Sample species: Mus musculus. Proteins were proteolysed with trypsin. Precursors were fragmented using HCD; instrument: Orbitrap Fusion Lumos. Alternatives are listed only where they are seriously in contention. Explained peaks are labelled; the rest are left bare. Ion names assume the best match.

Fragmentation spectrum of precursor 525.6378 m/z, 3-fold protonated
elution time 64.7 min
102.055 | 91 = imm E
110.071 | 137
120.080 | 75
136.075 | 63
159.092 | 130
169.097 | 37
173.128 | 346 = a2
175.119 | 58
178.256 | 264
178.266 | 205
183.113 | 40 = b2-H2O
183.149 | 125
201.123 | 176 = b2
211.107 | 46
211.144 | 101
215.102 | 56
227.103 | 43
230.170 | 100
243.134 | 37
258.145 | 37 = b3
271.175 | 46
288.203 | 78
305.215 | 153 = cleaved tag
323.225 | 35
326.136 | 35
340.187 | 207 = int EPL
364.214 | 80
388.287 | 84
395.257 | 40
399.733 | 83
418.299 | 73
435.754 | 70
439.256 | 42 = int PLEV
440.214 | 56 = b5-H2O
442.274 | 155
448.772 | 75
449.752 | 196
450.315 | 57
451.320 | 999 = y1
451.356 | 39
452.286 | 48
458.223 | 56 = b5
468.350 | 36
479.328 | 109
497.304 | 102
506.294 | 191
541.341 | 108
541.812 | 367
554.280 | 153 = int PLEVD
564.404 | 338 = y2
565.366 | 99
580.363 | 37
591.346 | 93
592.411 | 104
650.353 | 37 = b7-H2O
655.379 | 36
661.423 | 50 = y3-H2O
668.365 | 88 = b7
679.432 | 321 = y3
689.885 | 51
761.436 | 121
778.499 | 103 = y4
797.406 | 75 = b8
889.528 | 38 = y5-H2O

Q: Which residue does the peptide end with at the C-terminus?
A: Lysine, i.e. K.

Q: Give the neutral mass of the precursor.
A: By the relation M = (m/z − 1.00728) × 3, M is 1573.892 Da.

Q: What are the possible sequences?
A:
#1 SLGAEPLEVDLK[+304.2071]	near certain